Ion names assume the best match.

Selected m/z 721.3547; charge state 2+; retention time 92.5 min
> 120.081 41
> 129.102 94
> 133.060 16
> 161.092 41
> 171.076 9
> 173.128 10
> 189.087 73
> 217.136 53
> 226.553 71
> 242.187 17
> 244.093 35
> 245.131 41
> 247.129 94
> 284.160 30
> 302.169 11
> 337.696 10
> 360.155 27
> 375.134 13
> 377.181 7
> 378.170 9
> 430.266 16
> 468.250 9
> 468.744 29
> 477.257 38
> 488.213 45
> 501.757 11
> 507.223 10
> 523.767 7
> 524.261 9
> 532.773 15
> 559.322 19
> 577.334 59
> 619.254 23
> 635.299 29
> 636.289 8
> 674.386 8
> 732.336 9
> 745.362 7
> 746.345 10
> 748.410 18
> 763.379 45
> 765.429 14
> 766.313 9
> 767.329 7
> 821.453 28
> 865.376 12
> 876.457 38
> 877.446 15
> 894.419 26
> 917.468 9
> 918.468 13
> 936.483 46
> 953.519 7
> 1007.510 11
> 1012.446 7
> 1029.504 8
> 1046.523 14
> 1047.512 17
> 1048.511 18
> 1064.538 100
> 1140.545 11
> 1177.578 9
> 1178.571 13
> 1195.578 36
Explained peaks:
imm(F): 120.081
a2: 161.092
b2-H2O: 171.076
b2: 189.087
internal-ML-CO: 217.136
internal-IK: 242.187
internal-DQ: 244.093
internal-ML: 245.131
y2: 247.129
b3-H2O: 284.160
b3: 302.169
b6++: 337.696
y3-H2O: 360.155
internal-DQM: 375.134
y3: 378.170
b4: 430.266
b8++: 468.744
y4-H2O: 488.213
internal-FPFD: 507.223
b9-H2O++: 523.767
b9-NH3++: 524.261
b9++: 532.773
b5-H2O: 559.322
b5: 577.334
internal-PFDQM: 619.254
b6: 674.386
internal-PFDQML: 732.336
b7: 821.453
y7: 865.376
b8-H2O: 918.468
b8: 936.483
y8: 1012.446
b9-H2O: 1046.523
b9-NH3: 1047.512
b9-NH3 iso1: 1048.511
b9: 1064.538
y9: 1140.545
b10-H2O: 1177.578
b10-H2O iso1: 1178.571
b10: 1195.578
Sequence: TSIKFPFDQMLD, probability 0.99
Formula: C66H100N14O20S | Theoretical neutral mass: 1440.6959 Da | Mass error: -0.7 ppm | Bonds covered: 9 of 11 | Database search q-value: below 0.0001 | Protein match: ABC-type dipeptide transport system, periplasmic component (Ferpe_1462, H9UDD8) | Organism: Fervidobacterium pennivorans | Cleavage: one end was not made by the enzyme

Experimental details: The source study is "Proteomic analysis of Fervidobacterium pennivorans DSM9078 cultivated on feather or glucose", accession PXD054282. Sample: Fervidobacterium pennivorans DSM 9078. The protease here was trypsin. Mass spectrometer used: Orbitrap Exploris 480.